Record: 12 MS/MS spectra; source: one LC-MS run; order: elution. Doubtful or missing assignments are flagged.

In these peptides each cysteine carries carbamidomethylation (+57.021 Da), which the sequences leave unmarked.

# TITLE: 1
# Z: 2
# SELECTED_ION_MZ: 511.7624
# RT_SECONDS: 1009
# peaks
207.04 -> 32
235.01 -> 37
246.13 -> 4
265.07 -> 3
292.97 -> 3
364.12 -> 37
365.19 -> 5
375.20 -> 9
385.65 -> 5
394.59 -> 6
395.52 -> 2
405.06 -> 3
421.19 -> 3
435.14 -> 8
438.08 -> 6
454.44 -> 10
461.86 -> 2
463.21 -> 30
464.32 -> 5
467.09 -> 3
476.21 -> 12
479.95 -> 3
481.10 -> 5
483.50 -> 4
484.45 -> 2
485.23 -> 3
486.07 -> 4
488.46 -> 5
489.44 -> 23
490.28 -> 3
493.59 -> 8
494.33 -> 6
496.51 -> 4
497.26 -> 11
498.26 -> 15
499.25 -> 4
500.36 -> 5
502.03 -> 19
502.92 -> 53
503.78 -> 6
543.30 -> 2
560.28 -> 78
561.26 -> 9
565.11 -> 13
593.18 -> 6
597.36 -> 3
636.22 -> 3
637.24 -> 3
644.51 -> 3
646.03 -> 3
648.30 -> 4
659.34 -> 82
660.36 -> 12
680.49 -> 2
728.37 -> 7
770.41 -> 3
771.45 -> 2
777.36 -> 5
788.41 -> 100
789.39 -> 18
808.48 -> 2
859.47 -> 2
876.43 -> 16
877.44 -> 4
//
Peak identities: -
Sequence: unidentified

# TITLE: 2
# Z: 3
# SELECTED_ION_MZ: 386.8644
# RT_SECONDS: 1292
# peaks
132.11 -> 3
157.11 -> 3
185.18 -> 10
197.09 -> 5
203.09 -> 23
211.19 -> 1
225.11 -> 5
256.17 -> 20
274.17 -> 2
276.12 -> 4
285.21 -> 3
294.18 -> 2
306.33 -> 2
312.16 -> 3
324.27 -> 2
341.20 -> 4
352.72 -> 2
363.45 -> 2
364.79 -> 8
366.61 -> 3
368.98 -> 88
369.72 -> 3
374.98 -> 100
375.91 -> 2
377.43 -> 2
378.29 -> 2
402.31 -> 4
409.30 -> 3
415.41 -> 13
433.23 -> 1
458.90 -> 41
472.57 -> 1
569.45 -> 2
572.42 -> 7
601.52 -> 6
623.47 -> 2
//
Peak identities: 409.30 [y3 +DFK]; 572.42 [y4 +Y]; 364.79 [y5(2+) +R]; 415.41 [y6(2+) +T]; 458.90 [y7(2+) +S]; 225.11 [b2-H2O]; 312.16 [b3-H2O]; 569.45 [b5-H2O]
Sequence: EISTRYDFK
Certainty: 98%
Alternative assignments: none found

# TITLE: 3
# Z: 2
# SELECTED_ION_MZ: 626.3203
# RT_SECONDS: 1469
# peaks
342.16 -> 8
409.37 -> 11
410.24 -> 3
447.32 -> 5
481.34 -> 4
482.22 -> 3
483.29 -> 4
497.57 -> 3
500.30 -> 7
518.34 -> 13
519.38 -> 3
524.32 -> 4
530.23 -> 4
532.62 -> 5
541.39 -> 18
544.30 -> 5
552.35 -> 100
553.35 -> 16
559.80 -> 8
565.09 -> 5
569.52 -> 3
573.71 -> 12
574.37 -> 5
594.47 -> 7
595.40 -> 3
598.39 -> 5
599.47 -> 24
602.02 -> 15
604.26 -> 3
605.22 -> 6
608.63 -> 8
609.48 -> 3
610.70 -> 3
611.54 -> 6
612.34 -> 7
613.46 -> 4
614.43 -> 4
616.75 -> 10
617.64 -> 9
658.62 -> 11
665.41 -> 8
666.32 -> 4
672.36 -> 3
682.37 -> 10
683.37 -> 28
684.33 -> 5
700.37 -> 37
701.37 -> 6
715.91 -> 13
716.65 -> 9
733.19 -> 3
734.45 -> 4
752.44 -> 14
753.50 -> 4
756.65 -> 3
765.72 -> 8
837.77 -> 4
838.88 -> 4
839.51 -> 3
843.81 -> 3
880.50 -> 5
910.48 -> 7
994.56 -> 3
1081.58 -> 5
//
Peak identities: -
Sequence: no peptide assigned

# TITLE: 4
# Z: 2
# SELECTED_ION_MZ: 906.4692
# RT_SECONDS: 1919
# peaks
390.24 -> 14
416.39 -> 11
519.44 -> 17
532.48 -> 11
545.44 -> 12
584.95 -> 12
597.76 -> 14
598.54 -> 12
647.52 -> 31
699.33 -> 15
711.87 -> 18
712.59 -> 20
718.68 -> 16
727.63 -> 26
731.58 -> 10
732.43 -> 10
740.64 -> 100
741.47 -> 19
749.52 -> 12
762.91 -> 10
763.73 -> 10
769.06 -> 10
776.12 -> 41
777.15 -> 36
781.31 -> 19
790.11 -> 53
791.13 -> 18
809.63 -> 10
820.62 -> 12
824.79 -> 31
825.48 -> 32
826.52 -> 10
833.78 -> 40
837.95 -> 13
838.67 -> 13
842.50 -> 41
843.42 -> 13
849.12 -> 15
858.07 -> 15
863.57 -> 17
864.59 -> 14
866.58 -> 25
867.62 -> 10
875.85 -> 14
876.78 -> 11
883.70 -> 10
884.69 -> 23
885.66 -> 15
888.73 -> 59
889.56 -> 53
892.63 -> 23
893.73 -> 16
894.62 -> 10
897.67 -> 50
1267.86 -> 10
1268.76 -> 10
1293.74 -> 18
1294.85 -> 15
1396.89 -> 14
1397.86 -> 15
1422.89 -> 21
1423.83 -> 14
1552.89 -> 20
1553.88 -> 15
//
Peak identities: -
Sequence: no reliable match

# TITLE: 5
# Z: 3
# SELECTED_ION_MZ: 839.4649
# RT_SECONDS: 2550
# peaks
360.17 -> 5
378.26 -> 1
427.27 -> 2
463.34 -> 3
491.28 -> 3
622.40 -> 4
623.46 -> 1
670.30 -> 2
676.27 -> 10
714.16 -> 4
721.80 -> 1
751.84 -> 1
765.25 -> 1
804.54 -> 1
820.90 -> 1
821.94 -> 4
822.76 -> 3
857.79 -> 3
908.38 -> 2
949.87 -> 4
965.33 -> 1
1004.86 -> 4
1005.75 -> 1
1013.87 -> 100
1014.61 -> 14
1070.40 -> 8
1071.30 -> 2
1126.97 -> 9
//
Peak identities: 821.94 [y16(2+)]; 857.79 [y17(2+) +A]; 1013.87 [y20(2+) +PNT]; 676.27 [y20(3+)]; 1070.40 [y21(2+) +L]; 378.26 [b3 +YTL]; 491.28 [b4 +L]; 360.17 [b3-H2O]; 622.40 [b13-H2O(2+)]; 463.34 [a4]; 1126.97 [y22(2+) or y10]
Sequence: YTLLPNTAGASTAEEAVRIARLAK
Certainty: 90%
Alternative assignments: none found

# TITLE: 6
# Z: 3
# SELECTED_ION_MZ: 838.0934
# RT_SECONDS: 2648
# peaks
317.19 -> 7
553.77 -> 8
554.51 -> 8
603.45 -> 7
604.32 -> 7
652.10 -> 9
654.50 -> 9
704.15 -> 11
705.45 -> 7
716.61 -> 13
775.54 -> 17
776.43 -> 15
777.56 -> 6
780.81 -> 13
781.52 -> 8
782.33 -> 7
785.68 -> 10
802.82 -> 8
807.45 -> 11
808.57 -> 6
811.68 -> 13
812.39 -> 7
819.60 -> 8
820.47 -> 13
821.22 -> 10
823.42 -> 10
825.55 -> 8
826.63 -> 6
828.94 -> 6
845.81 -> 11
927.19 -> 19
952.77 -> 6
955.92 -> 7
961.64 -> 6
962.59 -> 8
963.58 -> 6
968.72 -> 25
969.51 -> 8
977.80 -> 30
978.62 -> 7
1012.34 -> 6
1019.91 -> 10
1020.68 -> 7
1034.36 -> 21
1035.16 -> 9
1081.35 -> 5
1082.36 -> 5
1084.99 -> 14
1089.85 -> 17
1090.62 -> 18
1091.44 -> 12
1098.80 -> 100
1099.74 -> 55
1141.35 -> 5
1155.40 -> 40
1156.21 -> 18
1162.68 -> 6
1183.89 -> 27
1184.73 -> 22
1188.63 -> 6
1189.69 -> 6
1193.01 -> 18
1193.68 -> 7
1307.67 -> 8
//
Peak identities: -
Sequence: unassigned

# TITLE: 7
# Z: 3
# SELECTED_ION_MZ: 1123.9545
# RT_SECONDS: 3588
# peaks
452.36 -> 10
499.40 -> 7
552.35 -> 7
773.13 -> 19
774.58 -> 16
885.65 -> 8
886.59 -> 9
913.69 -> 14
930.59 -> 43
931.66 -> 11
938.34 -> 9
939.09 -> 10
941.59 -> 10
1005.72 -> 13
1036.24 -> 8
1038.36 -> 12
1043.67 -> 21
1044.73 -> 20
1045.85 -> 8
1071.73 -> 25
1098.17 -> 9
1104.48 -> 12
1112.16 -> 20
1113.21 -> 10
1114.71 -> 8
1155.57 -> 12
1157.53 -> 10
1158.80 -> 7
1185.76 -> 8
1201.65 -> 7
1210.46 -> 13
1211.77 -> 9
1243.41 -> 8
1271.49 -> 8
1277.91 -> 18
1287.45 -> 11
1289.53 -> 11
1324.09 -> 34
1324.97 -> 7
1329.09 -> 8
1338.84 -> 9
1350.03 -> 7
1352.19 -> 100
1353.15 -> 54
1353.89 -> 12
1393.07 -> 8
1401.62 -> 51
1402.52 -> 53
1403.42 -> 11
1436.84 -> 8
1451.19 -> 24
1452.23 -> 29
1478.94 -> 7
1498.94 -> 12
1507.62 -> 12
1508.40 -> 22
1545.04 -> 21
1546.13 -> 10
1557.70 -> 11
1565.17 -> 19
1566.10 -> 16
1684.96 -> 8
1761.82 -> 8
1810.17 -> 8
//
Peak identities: 499.40 [y4]; 774.58 [y7 +GFA]; 930.59 [y9 +GV]; 1043.67 [y10 +L]; 1114.71 [y11 +A]; 1277.91 [y12 +Y]; 1545.04 [y15 +PVA]; 773.13 [y15(2+)]; 1761.82 [y17 +GC]; 938.34 [y18(2+) +I]; 1210.46 [y23(2+)]; 1352.19 [y26(2+) +GPE]; 1401.62 [y27(2+) +V]; 1451.19 [y28(2+) +V]; 1507.62 [y29(2+) +L]; 1565.17 [y30(2+) +D]; 452.36 [b4-H2O]; 1478.94 [b14-NH3]; 1211.77 [b23-H2O(2+)]; 913.69 [b17(2+) or y9-NH3]; 1005.72 [b10-NH3 or y29(3+)]; 931.66 [y9 M+1]; 1546.13 [y15 M+1]
Sequence: QIDLVVGPEARGFIIGCPVAYALGVGFAPVRK
Certainty: 90%
Alternative assignments: none found

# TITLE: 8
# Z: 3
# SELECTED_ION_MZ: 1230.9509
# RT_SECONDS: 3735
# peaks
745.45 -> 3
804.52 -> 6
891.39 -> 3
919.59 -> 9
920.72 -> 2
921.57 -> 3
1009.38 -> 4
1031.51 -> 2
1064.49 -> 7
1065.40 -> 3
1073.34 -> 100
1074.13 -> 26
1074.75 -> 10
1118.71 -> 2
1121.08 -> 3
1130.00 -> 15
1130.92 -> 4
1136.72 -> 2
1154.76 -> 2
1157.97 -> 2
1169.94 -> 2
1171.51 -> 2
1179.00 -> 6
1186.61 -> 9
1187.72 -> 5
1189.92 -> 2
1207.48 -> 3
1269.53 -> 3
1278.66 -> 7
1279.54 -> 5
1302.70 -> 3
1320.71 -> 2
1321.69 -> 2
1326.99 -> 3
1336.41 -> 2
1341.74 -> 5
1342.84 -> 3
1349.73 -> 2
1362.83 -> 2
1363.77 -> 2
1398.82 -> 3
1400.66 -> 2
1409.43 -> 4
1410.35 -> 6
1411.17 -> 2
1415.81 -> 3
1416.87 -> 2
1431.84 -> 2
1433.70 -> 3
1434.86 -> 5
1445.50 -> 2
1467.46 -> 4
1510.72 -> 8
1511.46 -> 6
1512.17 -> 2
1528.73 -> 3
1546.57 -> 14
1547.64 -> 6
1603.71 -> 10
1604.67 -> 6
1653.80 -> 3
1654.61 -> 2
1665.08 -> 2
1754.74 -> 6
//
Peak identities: 804.52 [y7]; 919.59 [y8 +D]; 1073.34 [y20(2+)]; 1130.00 [y21(2+) +I]; 1186.61 [y22(2+) +L]; 1409.43 [y26(2+)]; 1510.72 [y28(2+) +SD]; 1603.71 [y30(2+) +DA]; 1136.72 [b11]; 1320.71 [b13 +AL]; 1433.70 [b14 +L]; 1302.70 [b13-H2O]; 1415.81 [b14-H2O]; 1528.73 [b15-H2O]; 920.72 [y8 M+1]; 1321.69 [b13 M+1]; 1416.87 [b14-H2O M+1]
Sequence: AISDVDASDFDALLIPGGFSPDLLRADDRPGEFAK
Certainty: 90%
Alternative assignments: none found

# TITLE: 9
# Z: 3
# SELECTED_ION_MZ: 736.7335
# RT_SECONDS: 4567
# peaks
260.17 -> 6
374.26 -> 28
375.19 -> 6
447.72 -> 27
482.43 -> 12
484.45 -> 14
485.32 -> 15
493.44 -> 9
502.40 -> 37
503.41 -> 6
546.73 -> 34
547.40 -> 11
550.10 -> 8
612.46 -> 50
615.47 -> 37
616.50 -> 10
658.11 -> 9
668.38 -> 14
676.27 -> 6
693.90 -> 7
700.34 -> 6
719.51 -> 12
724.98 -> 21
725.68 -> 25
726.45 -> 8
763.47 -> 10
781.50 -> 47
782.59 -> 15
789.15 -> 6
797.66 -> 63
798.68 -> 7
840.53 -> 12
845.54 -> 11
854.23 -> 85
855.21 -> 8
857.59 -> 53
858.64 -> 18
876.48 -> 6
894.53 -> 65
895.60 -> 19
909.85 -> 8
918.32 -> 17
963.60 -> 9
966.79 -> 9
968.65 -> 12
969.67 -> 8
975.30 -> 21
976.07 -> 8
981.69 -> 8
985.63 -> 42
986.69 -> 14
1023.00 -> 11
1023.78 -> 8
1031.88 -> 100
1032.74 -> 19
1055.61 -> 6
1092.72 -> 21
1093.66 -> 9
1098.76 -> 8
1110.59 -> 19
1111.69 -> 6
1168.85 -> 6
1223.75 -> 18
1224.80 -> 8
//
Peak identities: -
Sequence: no reliable match

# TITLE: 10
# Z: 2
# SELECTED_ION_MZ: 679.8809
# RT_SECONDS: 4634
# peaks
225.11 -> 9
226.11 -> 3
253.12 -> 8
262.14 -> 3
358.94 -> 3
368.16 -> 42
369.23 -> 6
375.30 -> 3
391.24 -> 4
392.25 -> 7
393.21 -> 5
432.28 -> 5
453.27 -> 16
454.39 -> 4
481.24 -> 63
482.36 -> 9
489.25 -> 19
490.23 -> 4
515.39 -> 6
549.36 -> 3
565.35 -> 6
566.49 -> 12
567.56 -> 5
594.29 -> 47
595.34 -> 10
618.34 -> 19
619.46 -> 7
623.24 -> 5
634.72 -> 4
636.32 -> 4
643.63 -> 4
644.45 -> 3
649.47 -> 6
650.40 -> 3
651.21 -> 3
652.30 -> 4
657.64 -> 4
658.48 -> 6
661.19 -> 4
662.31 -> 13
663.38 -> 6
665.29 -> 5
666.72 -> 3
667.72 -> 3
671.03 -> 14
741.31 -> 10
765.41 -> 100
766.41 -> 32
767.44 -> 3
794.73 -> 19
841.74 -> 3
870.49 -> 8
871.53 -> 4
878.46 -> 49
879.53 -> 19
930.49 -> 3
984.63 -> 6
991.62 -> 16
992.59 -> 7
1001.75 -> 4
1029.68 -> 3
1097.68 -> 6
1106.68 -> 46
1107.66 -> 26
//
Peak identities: -
Sequence: no reliable match

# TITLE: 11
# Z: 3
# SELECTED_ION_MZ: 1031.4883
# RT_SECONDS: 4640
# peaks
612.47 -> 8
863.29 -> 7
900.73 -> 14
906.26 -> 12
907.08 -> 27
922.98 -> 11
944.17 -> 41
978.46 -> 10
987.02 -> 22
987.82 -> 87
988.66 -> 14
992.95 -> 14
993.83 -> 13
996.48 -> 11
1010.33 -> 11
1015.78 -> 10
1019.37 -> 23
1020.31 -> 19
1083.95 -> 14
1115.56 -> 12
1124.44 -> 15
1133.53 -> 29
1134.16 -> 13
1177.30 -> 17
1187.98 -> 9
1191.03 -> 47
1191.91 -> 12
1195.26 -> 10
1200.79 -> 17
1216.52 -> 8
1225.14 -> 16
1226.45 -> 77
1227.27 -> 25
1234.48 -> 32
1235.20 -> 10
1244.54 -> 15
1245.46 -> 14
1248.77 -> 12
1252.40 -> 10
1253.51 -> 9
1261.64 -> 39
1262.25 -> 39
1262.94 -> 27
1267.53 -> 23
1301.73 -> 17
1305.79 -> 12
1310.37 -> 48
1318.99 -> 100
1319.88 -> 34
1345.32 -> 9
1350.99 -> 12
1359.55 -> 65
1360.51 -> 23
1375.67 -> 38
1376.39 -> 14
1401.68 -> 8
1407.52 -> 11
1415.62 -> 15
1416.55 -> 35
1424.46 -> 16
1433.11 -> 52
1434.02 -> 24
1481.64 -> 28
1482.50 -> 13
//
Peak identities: 863.29 [y8]; 1248.77 [y12]; 1083.95 [y20(2+)]; 1133.53 [y21(2+) +V]; 1191.03 [y22(2+) +D]; 1226.45 [y23(2+) +A]; 1261.64 [y24(2+) +A]; 1318.99 [y25(2+) +N]; 1433.11 [y27(2+) +DL]; 1481.64 [y28(2+) +P]; 922.98 [b17(2+)]; 1115.56 [b21(2+)]; 1359.55 [b26(2+)]; 1415.62 [b27(2+) +I]; 944.17 [b27(3+)]; 1019.37 [y9 or y19(2+)]
Sequence: MPDLNAADVEAAMRMVEGTARSMGIVIED
Certainty: 99%
Alternative assignments: none found

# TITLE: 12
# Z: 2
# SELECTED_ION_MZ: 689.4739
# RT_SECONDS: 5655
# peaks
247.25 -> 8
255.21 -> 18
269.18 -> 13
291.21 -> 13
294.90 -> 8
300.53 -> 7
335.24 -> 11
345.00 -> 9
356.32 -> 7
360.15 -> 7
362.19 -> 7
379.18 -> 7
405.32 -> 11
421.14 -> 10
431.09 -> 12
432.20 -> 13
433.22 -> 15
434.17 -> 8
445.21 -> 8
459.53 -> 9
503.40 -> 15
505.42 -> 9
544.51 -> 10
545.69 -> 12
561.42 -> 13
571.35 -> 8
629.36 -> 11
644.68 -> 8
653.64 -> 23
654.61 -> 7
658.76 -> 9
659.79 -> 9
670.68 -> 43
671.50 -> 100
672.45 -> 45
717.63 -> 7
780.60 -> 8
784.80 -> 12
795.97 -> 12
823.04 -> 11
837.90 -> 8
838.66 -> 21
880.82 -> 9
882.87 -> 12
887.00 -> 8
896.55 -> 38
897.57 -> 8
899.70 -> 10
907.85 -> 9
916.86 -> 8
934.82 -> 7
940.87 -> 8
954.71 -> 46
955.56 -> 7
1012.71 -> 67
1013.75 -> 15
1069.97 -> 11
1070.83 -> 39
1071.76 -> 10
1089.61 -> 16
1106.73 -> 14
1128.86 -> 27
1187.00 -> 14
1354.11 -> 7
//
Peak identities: -
Sequence: no peptide assigned

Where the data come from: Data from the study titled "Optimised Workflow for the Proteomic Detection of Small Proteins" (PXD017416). Material from Bacillus subtilis subsp. subtilis str. 168 was analysed. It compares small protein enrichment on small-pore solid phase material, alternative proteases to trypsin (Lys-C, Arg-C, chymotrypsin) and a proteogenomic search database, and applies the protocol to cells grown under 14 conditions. Recorded for this sample: strain: 168 trp+; material: cells (intracellular proteins); extract: Lys-C digest; method: LTQ Orbitrap Elite, CID. Protease for the digest: trypsin. Tandem mass spectra were obtained by CID. Fragment tolerance: 0.5 m/z.